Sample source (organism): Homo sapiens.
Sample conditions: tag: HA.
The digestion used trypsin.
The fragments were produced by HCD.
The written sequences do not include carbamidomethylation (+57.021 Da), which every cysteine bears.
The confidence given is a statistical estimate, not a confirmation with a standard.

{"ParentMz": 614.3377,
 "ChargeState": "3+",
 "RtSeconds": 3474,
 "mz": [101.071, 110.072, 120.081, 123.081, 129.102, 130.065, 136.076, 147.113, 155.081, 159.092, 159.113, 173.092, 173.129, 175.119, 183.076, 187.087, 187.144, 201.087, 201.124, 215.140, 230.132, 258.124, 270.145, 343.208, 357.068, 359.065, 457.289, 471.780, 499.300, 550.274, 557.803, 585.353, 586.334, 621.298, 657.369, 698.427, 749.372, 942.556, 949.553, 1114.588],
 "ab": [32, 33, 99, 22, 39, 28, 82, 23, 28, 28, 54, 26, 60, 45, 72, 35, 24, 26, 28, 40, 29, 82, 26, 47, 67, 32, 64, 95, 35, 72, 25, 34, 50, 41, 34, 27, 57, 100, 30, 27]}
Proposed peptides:
- [Acetyl]-ASAQTLLGDPFLQPGKR - 0.90
Elemental formula: C82H133N23O25; Theoretical neutral mass: 1839.9843 Da; Matched intensity: 40%; Backbone bonds with an ion: 7 of 16; Protein: Mitogen-activated protein kinase kinase kinase 6 (MAP3K6, O95382); Protein positions: 895-911; Protein's organism: Homo sapiens; Measured neutral mass: 1839.991 Da
Matched peaks:
- y1, 175.119
- y4, 457.289
- y5, 585.353
- y6, 698.427
- y8, 942.556
- y8²⁺, 471.780
- y10, 1114.588
- y10²⁺, 557.803
- b2, 201.087
- y3-NH3, 343.208
- b2-H2O, 183.076
- a2, 173.092
- imm. Q, 101.071
- imm. F, 120.081